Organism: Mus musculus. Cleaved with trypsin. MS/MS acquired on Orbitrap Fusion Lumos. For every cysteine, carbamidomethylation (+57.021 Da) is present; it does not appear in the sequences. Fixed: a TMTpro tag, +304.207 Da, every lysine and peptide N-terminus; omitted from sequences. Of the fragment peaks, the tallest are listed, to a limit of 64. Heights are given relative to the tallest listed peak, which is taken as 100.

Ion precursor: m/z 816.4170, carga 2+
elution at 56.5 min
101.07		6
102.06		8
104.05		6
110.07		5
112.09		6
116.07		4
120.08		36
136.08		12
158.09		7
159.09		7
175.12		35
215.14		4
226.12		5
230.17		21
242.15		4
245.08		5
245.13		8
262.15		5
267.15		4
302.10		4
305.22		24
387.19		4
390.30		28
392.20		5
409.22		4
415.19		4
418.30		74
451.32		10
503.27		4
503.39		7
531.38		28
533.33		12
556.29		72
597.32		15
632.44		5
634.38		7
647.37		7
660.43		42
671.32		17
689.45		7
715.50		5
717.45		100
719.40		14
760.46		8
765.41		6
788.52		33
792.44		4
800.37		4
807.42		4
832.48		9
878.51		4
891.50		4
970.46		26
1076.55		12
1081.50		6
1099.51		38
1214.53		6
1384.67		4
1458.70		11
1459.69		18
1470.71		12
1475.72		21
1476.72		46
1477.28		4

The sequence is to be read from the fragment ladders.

The uncharged mass of the precursor at m/z 816.4170 (2+) is 1630.819 Da.

y ions, from the C-terminus, starting at water plus a proton (19.018):
y1 175.12: +156.10 = R
y2 262.15: +87.03 = S
y3 409.22: +147.07 = F
y4 556.29: +147.07 = F
y5 671.32: +115.03 = D
y6 800.37: +129.05 = E
y8 970.46: +170.09 = possibly A + V, or G + L/I (order not shown)
y9 1099.51: +129.05 = E
y10 1214.53: +115.02 = D
Delta mass, final y ion to intact peptide (MH+): 417.30 = L/I with the terminal +304.21

Reading from the N-terminal end, the b series starts at a proton (1.007):
b1 418.30: +417.29 = L/I with the terminal +304.21
b2 533.33: +115.03 = D
b(n) 719.40: +186.07 = possibly W, or A + D, or E + G (order not shown)
b(n) 832.48: +113.08 = L/I
b(n) 1076.55: +244.07 = possibly D + E, or M(+15.99) + P (order not shown)

b 719.40 plus y 970.46 differs from the neutral mass plus two protons by 57.03 = G

The spectrum is assigned to LDEGLEDFFSR, calculated mass 1630.816 Da. Telling L from I takes more than these masses.

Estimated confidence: firm, 99%
Identified fragments: 102.06 immonium E; 112.09 immonium R-NH3; 120.08 immonium F; 158.09 y1-NH3; 175.12 y1; 245.08 internal DE; 245.13 y2-NH3; 262.15 y2; 302.10 internal DEG; 305.22 tag ion; 390.30 a1; 392.20 y3-NH3; 409.22 y3; 418.30 b1; 533.33 b2; 556.29 y4; 634.38 a3; 671.32 y5; 719.40 b4; 800.37 y6; 807.42 parent-H2O++; 832.48 b5; 970.46 y8; 1076.55 b7; 1081.50 y9-H2O; 1099.51 y9; 1214.53 y10